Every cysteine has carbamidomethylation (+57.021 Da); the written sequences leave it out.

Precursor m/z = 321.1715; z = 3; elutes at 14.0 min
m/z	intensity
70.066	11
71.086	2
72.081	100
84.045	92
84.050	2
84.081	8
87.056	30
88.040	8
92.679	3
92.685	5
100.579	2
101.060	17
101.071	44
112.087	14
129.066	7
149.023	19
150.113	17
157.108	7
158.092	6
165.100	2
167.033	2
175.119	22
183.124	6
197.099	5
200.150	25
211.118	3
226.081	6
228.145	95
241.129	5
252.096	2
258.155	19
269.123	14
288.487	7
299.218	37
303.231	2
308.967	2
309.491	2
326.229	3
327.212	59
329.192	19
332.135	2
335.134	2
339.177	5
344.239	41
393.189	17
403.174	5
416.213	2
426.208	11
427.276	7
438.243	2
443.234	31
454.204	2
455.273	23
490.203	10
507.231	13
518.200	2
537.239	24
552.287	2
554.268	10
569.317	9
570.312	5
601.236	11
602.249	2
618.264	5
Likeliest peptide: RAVQNAM[Oxidation]R
Confidence: very high
Precursor mass error: +0.4 ppm
Intensity explained: 72%
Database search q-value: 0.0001
Observed mass: 960.493 Da
Ion assignments: imm. V = 72.08, imm. Q-NH3 = 84.05, imm. N = 87.06, imm. Q = 101.07, imm. R-NH3 = 112.09, y1-H2O = 157.11, y1-NH3 = 158.09, y3-CH4SO++ = 165.10, y1 = 175.12, y3++ = 197.10, a2 = 200.15, b2-NH3 = 211.12, b2 = 228.15, y2-CH4SO = 258.16, a3 = 299.22, b3 = 327.21, y3-CH4SO = 329.19, y3 = 393.19, a4 = 427.28, b4-NH3 = 438.24, y4-CH4SO = 443.23, b4 = 455.27, y4-NH3 = 490.20, y4 = 507.23, b5-NH3 = 552.29, b5 = 569.32, y5-NH3 = 618.26

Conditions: Sample details: method: data-dependent acquisition. Proteolytic enzyme: trypsin. Fragmentation | HCD.